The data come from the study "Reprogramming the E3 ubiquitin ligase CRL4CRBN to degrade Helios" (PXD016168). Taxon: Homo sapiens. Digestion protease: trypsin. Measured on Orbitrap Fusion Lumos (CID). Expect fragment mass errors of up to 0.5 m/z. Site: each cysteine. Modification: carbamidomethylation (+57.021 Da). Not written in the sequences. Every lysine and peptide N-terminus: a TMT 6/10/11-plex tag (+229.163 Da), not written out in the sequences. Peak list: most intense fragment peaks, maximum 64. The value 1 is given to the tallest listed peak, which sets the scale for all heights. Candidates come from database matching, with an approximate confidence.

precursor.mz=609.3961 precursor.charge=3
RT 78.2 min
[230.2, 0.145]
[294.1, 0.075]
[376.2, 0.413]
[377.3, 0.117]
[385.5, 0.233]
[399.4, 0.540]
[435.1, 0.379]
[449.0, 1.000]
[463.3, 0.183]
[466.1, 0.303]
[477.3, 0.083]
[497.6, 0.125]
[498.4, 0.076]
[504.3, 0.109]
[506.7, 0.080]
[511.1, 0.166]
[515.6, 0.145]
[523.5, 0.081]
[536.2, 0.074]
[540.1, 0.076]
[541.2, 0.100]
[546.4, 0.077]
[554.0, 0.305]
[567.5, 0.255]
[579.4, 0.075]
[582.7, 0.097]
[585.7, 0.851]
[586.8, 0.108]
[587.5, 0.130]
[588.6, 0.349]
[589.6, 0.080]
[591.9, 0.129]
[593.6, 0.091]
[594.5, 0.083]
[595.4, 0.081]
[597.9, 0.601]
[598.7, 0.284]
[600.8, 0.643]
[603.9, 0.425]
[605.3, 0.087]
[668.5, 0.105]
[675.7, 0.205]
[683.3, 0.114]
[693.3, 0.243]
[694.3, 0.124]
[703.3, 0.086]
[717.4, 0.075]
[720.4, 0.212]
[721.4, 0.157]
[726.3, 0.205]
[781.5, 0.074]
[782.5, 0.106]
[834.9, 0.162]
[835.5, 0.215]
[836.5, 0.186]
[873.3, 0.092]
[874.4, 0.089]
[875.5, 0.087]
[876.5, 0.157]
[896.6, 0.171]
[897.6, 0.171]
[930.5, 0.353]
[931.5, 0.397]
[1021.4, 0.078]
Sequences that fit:
1) KPIVPLDTQK (very strong)
Modifications: only the fixed ones; Formula: C76[13C]12H151N16[15N]3O21; Calculated monoisotopic mass: 1825.1646 Da; Share of listed intensity explained: 33%; Bond coverage: 8 of 9; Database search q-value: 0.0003; Source protein: M-phase inducer phosphatase 3 (CDC25C, P30307); Location: 360-369; Stretches of unproven order: P2-I3
What each peak is: 376.2 (y1), 377.3 (y1 M+1), 399.4 (b3^2+), 449.0 (b4^2+), 466.1 (y6^2+), 497.6 (b5^2+), 504.3 (y2), 515.6 (y7^2+), 554.0 (b6^2+), 587.5 (b1), 605.3 (y3), 703.3 (y4-NH3), 720.4 (y4), 726.3 (b9^2+), 896.6 (b4), 930.5 (y6)